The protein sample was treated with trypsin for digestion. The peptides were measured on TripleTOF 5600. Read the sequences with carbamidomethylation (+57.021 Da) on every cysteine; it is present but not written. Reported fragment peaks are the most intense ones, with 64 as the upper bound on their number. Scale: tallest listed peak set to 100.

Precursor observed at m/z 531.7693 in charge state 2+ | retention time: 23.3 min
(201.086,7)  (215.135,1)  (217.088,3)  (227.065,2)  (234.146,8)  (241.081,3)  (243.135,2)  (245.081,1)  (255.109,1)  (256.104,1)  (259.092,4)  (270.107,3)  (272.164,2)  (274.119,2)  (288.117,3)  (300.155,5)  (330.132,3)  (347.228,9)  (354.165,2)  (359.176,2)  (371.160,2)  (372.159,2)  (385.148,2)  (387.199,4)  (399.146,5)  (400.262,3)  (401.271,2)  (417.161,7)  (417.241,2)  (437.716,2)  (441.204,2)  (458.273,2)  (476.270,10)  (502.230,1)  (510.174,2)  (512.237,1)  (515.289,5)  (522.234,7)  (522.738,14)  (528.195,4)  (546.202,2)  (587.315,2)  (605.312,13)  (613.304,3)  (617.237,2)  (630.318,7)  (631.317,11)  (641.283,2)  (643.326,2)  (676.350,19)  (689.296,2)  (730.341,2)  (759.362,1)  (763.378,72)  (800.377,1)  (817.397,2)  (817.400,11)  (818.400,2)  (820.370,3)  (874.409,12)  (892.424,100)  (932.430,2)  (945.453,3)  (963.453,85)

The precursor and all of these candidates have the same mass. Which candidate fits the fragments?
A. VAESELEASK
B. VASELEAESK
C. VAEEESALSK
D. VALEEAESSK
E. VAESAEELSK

E

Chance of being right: 99%
Explained peaks: 201.086 int. AE | 234.146 y2 | 241.081 int. EE-H2O | 243.135 int. EL | 259.092 int. EE | 270.107 int. AES-H2O | 288.117 int. AES | 300.155 b3 | 347.228 y3 | 417.161 int. ESAE | 476.270 y4 | 605.312 y5 | 676.350 y6 | 763.378 y7 | 874.409 y8-H2O | 892.424 y8 | 945.453 y9-H2O | 963.453 y9